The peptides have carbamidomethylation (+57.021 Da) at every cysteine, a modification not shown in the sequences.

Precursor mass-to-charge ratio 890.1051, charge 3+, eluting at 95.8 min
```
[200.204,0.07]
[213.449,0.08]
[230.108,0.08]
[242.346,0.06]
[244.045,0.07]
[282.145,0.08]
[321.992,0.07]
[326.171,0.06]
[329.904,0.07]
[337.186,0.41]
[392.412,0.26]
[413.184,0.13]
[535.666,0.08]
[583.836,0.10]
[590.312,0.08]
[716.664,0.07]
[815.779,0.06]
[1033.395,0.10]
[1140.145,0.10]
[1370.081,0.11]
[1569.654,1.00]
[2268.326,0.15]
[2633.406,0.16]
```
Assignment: (pyro)-QVAMYPVETEITQLYTLDDSQLK
Conf.: 60%
Other candidates: anything else [40%]
Neutral mass: 2667.293 Da
Fragment ions: {"b4": 413.184, "b3": 282.145, "y5": 590.312}

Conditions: Sample: Schistosoma mansoni. Conditions of this sample: material: esophageal fragment of adult worm; time: adult, 45 days after mouse infection. Proteins were cut into peptides with trypsin. Recorded on Q Exactive HF.